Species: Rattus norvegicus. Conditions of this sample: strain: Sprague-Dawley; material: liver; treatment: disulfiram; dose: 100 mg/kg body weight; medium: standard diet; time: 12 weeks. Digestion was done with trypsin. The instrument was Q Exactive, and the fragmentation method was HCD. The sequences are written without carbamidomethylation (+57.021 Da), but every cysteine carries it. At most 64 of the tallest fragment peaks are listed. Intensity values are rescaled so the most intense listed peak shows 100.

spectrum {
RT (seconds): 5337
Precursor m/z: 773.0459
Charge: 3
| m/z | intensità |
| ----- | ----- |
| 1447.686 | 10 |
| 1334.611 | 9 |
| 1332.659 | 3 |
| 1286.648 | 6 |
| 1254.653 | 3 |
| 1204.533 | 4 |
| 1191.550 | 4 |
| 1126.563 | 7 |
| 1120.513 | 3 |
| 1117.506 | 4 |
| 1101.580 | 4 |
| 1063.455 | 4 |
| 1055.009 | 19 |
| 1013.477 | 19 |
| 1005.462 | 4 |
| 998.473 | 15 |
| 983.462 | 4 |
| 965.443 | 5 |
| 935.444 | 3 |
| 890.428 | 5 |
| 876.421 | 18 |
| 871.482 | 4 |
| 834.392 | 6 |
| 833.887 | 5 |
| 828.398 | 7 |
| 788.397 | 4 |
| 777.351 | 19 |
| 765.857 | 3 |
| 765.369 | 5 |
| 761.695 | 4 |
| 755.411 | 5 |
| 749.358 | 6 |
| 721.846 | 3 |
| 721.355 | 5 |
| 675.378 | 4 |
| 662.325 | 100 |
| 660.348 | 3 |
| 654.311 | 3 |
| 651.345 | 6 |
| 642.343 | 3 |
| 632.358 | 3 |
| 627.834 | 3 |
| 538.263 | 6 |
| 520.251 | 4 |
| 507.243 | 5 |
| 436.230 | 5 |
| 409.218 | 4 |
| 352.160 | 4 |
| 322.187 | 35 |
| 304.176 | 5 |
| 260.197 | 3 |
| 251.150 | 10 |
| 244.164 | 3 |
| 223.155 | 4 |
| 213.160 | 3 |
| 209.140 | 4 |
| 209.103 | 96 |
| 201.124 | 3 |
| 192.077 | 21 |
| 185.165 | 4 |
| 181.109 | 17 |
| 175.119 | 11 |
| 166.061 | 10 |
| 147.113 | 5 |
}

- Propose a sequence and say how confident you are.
  AHLSELHCDKLHVDPENFR (prob. 99%)

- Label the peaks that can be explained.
  175.12 = y1+ | 436.23 = y3+ | 662.33 = y5+ | 777.35 = y6+ | 876.42 = y7+ | 1013.48 = y8+ | 507.24 = y8++ | 1126.56 = y9+ | 1254.65 = y10+ | 627.83 = y10++ | 765.37 = y12++ | 833.89 = y13++ | 890.43 = y14++ | 1055.01 = y17++ | 749.36 = y18+++ | 209.10 = b2+ | 322.19 = b3+ | 409.22 = b4+ | 538.26 = b5+ | 651.35 = b6+ | 788.40 = b7+ | 1063.46 = b9+ | 1191.55 = b10+ | 721.36 = b12++ | 828.40 = b14++ | 998.47 = b17++ | 304.18 = b3-H2O+ | 520.25 = b5-H2O+ | 1286.65 = b11-H2O+ | 181.11 = a2+ | 201.12 = internal LS | 223.16 = internal HL-CO | 251.15 = internal HL | 352.16 = internal HVD | 834.39 = y13++ 13C